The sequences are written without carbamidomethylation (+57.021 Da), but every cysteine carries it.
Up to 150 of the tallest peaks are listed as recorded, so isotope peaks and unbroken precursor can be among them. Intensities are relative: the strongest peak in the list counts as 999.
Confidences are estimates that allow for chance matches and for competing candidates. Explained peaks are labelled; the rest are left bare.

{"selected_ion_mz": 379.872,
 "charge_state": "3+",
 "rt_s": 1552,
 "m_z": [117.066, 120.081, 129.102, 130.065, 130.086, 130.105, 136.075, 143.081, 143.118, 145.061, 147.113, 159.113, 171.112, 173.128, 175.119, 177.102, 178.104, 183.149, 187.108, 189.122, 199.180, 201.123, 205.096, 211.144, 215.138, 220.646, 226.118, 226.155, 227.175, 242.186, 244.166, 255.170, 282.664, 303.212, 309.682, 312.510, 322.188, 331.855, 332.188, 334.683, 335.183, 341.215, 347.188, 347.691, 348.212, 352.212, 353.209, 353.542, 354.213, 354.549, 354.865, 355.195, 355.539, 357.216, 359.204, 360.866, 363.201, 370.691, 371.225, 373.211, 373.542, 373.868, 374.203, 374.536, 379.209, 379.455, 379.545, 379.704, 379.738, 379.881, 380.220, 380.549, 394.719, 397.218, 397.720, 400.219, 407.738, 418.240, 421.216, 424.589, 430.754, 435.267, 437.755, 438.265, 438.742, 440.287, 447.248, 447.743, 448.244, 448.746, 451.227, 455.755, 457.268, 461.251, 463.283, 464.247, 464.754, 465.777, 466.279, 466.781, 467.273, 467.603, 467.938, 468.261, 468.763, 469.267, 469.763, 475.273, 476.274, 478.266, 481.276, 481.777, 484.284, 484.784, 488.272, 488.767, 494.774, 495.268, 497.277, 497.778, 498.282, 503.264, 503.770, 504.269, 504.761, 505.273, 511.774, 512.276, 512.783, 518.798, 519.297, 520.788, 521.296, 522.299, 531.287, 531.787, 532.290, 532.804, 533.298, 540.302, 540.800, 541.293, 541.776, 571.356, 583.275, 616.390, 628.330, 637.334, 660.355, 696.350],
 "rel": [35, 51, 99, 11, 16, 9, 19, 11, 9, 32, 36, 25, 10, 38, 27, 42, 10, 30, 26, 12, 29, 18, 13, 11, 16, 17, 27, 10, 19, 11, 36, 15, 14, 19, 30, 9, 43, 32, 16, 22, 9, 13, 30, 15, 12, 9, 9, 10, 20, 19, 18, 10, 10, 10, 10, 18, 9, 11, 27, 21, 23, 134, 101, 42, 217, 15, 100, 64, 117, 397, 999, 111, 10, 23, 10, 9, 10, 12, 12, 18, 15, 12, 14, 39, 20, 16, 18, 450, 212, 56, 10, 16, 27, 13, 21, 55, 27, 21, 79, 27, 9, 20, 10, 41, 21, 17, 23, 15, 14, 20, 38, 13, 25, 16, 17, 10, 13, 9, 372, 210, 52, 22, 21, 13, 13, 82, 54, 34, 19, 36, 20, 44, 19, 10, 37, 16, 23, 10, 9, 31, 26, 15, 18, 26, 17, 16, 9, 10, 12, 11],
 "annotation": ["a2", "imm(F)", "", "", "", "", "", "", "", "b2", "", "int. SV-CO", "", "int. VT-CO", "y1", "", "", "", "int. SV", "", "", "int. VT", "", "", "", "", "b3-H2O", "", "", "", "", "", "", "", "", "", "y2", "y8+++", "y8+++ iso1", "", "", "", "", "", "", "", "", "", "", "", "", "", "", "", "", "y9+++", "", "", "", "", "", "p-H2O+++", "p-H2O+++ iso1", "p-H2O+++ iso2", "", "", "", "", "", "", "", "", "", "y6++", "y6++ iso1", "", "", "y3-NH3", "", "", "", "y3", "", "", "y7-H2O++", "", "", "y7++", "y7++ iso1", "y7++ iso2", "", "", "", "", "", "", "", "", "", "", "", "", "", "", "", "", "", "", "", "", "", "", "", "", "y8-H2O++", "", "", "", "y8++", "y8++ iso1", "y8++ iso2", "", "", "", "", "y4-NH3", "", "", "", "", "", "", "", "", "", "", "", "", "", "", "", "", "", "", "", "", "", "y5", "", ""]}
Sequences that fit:
* GSVTRDSIFR | almost certain, 99%
Elemental formula: C48H80N16O16
Monoisotopic mass: 1136.5938 Da
Bond coverage: 8 of 9
Neutral mass: 1136.594 Da
Residues the ladder does not order: D6-S7

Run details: Sample details: run type: standard. Dissociation method: HCD. The sample consists of synthetic peptides.